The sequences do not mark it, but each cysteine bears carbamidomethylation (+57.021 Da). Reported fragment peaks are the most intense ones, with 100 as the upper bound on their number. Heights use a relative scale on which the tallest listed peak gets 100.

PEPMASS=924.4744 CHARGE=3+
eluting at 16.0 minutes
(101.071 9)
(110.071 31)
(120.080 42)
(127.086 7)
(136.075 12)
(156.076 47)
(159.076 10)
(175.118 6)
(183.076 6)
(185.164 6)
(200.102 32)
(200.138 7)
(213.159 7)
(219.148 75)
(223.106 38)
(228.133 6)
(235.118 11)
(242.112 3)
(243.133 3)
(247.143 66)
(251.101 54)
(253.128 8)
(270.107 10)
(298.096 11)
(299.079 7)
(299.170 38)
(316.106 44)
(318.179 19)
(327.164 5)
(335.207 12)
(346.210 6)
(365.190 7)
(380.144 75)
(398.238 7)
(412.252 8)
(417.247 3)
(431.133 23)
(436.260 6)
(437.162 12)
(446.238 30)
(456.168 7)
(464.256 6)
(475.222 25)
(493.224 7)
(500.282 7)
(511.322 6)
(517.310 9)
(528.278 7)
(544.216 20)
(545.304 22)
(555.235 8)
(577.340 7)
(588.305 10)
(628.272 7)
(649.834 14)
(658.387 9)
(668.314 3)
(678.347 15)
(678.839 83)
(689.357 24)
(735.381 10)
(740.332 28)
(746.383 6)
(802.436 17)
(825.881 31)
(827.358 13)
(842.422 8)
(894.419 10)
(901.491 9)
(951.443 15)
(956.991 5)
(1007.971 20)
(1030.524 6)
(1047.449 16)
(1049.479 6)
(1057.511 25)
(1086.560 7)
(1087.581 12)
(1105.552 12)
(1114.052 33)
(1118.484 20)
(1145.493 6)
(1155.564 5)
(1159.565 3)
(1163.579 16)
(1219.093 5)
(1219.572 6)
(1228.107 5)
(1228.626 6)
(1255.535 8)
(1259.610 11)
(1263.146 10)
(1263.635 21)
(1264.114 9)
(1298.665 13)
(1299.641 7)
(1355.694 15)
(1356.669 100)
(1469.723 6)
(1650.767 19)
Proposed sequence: FVAQVIVLNHPGQIHAGYSPVLDCH
How sure: confident, 99%
Elemental formula: C126H191N35O34S; Bond coverage: 18 of 24; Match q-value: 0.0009; Stretches of unproven order: F1-V2, P11-I14, G17-Y18, P20-V21
Peak labels:
* 101.071 = imm. Q
* 110.071 = imm. H
* 120.080 = imm. F
* 136.075 = imm. Y
* 156.076 = y1
* 185.164 = internal-VI-28
* 200.102 = internal-AQ
* 200.138 = internal-QV-28
* 213.159 = internal-VI
* 219.148 = a2
* 223.106 = internal-YS-28
* 228.133 = internal-QV
* 235.118 = internal-HP
* 247.143 = b2
* 251.101 = internal-YS
* 298.096 = y2-18
* 299.170 = internal-VAQ
* 316.106 = y2
* 318.179 = b3
* 365.190 = internal-LNH
* 398.238 = internal-VAQV
* 412.252 = internal-AQVI
* 431.133 = y3
* 446.238 = b4
* 464.256 = internal-VLNH
* 517.310 = a5
* 528.278 = b5-17
* 544.216 = y4
* 545.304 = b5
* 628.272 = y11^2+
* 658.387 = b6
* 740.332 = y6
* 825.881 = y15^2+
* 827.358 = y7
* 842.422 = y23^3+
* 894.419 = y16^2+
* 951.443 = y17^2+
* 1007.971 = y18^2+
* 1047.449 = y9
* 1057.511 = y19^2+
* 1105.552 = y20-17^2+
* 1114.052 = y20^2+
* 1118.484 = y10
* 1163.579 = y21^2+
* 1219.093 = y22-17^2+
* 1255.535 = y11
* 1263.146 = y23^2+
* 1299.641 = b24-18^2+
* 1650.767 = y15

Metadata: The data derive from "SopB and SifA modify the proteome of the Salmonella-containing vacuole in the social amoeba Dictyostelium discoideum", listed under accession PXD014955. Species listed for the study: Dictyostelium discoideum and Salmonella enterica subsp. enterica serovar Typhimurium str. 14028S. The sample: fraction: gel slice 6. The peptides result from digestion with trypsin. Measured on Q Exactive (HCD).